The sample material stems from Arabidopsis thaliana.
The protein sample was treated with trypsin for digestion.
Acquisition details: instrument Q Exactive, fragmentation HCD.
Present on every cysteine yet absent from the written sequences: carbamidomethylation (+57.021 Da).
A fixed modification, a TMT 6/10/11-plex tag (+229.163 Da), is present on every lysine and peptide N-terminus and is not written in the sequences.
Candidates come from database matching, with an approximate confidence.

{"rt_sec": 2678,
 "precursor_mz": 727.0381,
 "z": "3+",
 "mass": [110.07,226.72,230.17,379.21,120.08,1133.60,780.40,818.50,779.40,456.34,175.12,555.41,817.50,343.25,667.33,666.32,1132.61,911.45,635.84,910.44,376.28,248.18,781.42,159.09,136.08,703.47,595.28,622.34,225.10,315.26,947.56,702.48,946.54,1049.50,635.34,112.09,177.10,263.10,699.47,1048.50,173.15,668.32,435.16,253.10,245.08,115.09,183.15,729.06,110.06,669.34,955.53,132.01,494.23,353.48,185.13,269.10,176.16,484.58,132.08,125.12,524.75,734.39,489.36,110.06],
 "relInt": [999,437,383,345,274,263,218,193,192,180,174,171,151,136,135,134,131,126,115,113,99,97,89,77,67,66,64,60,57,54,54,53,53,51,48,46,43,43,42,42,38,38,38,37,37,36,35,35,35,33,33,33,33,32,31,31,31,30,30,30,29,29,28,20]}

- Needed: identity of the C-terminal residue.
  Arginine, written R.

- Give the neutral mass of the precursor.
  Take the m/z, subtract 1.00728, multiply what remains by 3, and you get 2178.092 Da.

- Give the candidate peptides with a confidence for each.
  #1 ILVFDEADHMLATDGFR | 0.99

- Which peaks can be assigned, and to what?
  110.07 Imm-H | 230.17 tag ion | 379.21 y3 | 120.08 Imm-F | 779.40 y7 | 456.34 b2 | 175.12 y1 | 555.41 b3 | 817.50 b5 | 343.25 b1 | 666.32 y6 | 1132.61 b8 | 911.45 y8 iso1 | 910.44 y8 | 595.28 y5 | 225.10 internal DH-CO | 315.26 a1 | 702.48 b4 | 946.54 b6 | 635.34 b9++ | 112.09 Imm-R-NH3 | 263.10 internal FD | 253.10 internal DH | 245.08 internal DE | 494.23 y4 | 185.13 internal LA | 269.10 internal HM

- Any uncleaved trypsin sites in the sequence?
  None.

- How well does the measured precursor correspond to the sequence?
  The calculated m/z comes out at 727.0400, for an error of -2.6 ppm.

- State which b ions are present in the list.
  b1, b2, b3, b4, b5, b6, b8 and b9.